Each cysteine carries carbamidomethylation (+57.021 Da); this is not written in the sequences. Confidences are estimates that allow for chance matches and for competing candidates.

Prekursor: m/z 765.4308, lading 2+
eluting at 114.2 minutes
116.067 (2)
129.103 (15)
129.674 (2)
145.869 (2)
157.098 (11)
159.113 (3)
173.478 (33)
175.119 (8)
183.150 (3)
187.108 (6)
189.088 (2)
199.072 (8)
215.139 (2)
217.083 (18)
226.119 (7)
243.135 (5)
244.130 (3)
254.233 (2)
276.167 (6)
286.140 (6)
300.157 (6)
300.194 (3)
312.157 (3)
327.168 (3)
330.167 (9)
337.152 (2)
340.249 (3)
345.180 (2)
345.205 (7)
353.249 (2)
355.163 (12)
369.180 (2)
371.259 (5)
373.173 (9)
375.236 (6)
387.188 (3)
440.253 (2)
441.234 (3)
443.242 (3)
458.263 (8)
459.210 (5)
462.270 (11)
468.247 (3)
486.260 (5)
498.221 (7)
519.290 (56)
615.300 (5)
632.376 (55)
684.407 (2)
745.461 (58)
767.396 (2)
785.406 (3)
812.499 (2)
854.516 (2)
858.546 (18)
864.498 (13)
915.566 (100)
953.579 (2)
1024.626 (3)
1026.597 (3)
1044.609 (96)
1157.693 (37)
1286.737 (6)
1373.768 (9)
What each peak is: 175.12 is y1+ +R, 276.17 is y2+ +T, 375.24 is y3+ +V, 462.27 is y4+ +S, 519.29 is y5+ +G, 632.38 is y6+ +L, 745.46 is y7+ +L, 858.55 is y8+ +L, 915.57 is y9+ +G, 1044.61 is y10+ +E, 1157.69 is y11+ +L, 1286.74 is y12+ +E, 1373.77 is y13+ +S, 157.10 is b2+ +GV, 244.13 is b3+ +S, 373.17 is b4+ +E, 486.26 is b5+ +L, 615.30 is b6+ +E, 785.41 is b8+ +GL, 1026.60 is y10-H2O+, 226.12 is b3-H2O+, 355.16 is b4-H2O+, 468.25 is b5-H2O+, 767.40 is b8-H2O+, 129.10 is a2+, 345.18 is a4+, 458.26 is a5+, 159.11 is VS-CO internal, 187.11 is VS internal, 189.09 is SE-CO internal, 199.07 is SE-H2O internal, 215.14 is EL-CO internal, 217.08 is SE internal, 243.14 is EL internal, 300.16 is LEG internal, 312.16 is SEL-H2O internal, 330.17 is SEL internal, 459.21 is SELE internal
Putative peptide: GVSELEGLLLGSVTR (99%)
Modified residues: none
Theoretical neutral mass: 1528.8461 Da
Bonds covered: 13 of 14
Protein match: Universal stress protein family (DVU_0893, Q72DN6)
Precursor neutral mass: 1528.847 Da
Order taken from the database: G1-V2

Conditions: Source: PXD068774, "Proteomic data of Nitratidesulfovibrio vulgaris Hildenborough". The sample originates from Nitratidesulfovibrio vulgaris str. Hildenborough. The study examines how the sulfonamide antibiotic sulfamethoxazole (SMX) affects the physiology and proteome of the sulfate-reducing bacterium Nitratidesulfovibrio vulgaris Hildenborough, which transforms SMX anaerobically. Triplicate cultures grown on hydrogen plus acetate with sulfate, with or without 100 µM SMX, and SMX cultures grown with lactate and sulfate were harvested in stationary phase for label-free shotgun proteomics. The proteins underwent trypsin digestion. The instrument in this experiment was Orbitrap Fusion; ions were fragmented by HCD.